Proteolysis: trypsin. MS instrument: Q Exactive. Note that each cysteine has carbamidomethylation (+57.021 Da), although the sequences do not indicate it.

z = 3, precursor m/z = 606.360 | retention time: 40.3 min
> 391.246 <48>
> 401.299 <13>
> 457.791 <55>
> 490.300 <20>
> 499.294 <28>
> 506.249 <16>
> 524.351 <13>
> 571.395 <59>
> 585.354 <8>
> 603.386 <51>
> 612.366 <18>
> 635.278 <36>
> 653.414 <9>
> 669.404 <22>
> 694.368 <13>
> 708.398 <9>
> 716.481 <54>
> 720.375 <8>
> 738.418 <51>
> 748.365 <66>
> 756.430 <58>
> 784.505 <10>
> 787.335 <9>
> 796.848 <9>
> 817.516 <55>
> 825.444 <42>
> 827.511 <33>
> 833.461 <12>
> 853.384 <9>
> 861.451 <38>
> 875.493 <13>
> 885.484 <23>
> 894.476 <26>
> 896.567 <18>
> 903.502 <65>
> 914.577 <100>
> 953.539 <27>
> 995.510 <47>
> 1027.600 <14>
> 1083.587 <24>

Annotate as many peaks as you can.
490.300 y(4), 603.386 y(5) +L, 716.481 y(6) +I, 817.516 y(7) +T, 914.577 y(8) +P, 457.791 y(8)++, 499.294 b(4), 612.366 b(5) +L, 669.404 b(6) +G, 756.430 b(7) +S, 903.502 b(8) +F, 896.567 y(8)-H2O, 738.418 b(7)-H2O, 885.484 b(8)-H2O, 1083.587 b(10)-H2O, 524.351 internal PTILV

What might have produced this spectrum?
KELQLGSFPTILVFPK (confident, 99%)
Likely also present: ARYDEIIKEVSSYLK, charge 3, m/z 605.33; its peaks: 635.278 b(5), 748.365 b(6), 825.444 y(7), 861.451 b(7), 953.539 y(8)